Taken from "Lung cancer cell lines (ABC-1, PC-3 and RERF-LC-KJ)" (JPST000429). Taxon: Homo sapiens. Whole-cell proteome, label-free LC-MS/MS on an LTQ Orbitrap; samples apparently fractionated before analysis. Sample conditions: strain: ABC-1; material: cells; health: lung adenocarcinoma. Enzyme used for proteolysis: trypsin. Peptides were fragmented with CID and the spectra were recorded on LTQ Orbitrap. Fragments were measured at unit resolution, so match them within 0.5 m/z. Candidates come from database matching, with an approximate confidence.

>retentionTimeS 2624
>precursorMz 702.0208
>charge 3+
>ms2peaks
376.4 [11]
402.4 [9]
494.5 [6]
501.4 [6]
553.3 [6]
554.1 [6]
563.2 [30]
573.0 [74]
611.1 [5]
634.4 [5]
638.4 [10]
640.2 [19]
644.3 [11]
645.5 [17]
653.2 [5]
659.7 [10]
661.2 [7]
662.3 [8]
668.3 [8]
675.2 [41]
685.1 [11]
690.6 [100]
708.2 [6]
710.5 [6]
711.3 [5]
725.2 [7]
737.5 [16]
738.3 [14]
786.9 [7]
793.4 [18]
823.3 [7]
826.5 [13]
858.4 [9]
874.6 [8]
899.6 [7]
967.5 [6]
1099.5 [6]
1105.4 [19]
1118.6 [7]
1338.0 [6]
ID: EGSDGGQSVYHVHLHVLGGR
Certainty: 0.90
Modifications: none | Chemical formula: C90H138N30O29 | Calculated mass: 2103.0246 Da | Explained intensity: 43% | Source protein: Adenosine 5'-monophosphoramidase HINT1 (HINT1, P49773) | Residues: 100-119 | Precursor neutral mass: 2103.041 Da | Order not shown by the fragments: E1-G2, G5-Q7, S8-Y10, V12-H13, L17-R20
Peak labels:
- 573.0: y16+++
- 563.2: y10++
- 640.2: y18+++
- 793.4: b15-H2O++
- 737.5: y13++
- 376.4: y7++
- 644.3: y11++ or b19+++
- 638.4: y6+
- 402.4: y4+
- 858.4: y16++
- 668.3: b13-H2O++
- 899.6: b17-H2O++
- 1099.5: b11-H2O+
- 494.5: y9++
- 501.4: y5+
- 611.1: y17+++